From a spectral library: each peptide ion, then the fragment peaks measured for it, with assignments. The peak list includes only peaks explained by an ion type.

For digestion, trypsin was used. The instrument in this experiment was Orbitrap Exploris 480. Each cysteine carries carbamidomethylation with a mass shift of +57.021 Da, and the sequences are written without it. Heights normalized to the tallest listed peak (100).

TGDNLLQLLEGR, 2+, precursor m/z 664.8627
BEGIN PEAKS
158.091		16 (y1-NH3)
159.076		21 (b2)
175.118		87 (y1)
232.139		33 (y2)
361.181		22 (y3)
388.143		20 (b4)
474.264		20 (y4)
587.348		39 (y5)
697.396		15 (y6-H2O)
715.408		86 (y6)
828.488		100 (y7)
941.577		30 (y8)
1055.608		24 (y9)
END PEAKS
Confidence in the match: 99%

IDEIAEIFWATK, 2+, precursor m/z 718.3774
BEGIN PEAKS
120.080		54 (Imm-F)
129.101		20 (y1-H2O)
130.085		8 (y1-NH3)
147.112		17 (y1)
157.132		11 (int(IA-CO))
159.091		16 (Imm-W)
185.127		11 (int(IA))
201.086		9 (int(AE))
201.122		37 (a2)
215.138		18 (int(EI-CO))
217.078		7 (int(DE-CO))
229.116		100 (b2)
243.133		10 (int(EI))
245.074		35 (int(DE))
248.160		24 (y2)
314.169		19 (int(EIA))
319.195		30 (y3)
330.165		11 (a3)
334.152		9 (int(FW))
358.158		86 (b3)
429.197		13 (int(DEIA))
443.251		6 (a4)
461.238		13 (int(AEIF))
471.246		10 (b4)
505.275		35 (y4)
652.341		30 (y5)
671.312		6 (b6)
765.426		20 (y6)
876.464		6 (y7-H2O)
894.469		27 (y7)
948.490		6 (y8-NH3)
965.502		62 (y8)
1078.579		14 (y9)
1079.588		16 (y9 iso1)
1207.631		12 (y10)
1322.642		15 (y11)
END PEAKS
Confidence in the match: 99%

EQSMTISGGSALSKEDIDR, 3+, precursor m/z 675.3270
BEGIN PEAKS
141.066		11 (int(SA-H2O))
159.076		12 (int(SA))
175.119		71 (y1)
187.144		35 (int(TI-CO))
201.125		22 (int(IS))
215.140		26 (int(TI))
216.097		13 (int(QS))
219.081		14 (int(SM))
229.117		13 (int(DI))
240.097		38 (b2-H2O)
258.108		23 (b2)
302.116		21 (int(SMT-H2O))
320.126		16 (int(SMT))
327.130		56 (b3-H2O)
595.804		15 (y11^2)
624.318		22 (y12^2)
624.816		22 (y12^2 iso1)
658.822		15 (y13-H2O^2)
667.829		100 (y13^2)
724.367		49 (y14^2)
774.893		44 (y15^2)
862.426		66 (y7)
883.931		17 (y17^2)
975.499		29 (y8)
1247.619		32 (y12)
1334.641		55 (y13)
END PEAKS
Confidence in the match: 99%

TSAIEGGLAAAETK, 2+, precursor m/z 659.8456
BEGIN PEAKS
129.102		100 (y1-H2O)
130.086		18 (y1-NH3)
147.112		30 (y1)
171.076		15 (b2-H2O)
189.085		17 (b2)
214.119		17 (int(AAA))
242.114		58 (b3-H2O)
260.124		33 (b3)
272.123		27 (int(AAE))
448.241		17 (y4)
519.275		12 (y5)
590.308		15 (y6)
817.436		49 (y9)
946.477		61 (y10)
1059.569		21 (y11)
END PEAKS
Confidence in the match: 99%

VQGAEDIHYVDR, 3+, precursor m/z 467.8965
BEGIN PEAKS
136.075		49 (Imm-Y)
158.092		12 (y1-NH3)
175.118		100 (y1)
228.134		18 (b2)
345.170		22 (y5^2)
373.137		9 (int(GAED))
389.211		15 (y3)
552.274		42 (y4)
587.777		22 (y10^2)
689.334		45 (y5)
802.427		9 (y6)
917.444		12 (y7)
END PEAKS
Confidence in the match: 99%

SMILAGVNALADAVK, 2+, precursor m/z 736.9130
BEGIN PEAKS
129.101		48 (y1-H2O)
147.112		26 (y1)
191.084		42 (a2)
219.079		100 (b2)
317.216		15 (y3)
332.161		59 (b3)
503.274		17 (y5)
801.443		24 (y8)
900.507		23 (y9)
957.526		73 (y10)
1028.563		74 (y11)
1141.650		36 (y12)
END PEAKS
Confidence in the match: 99%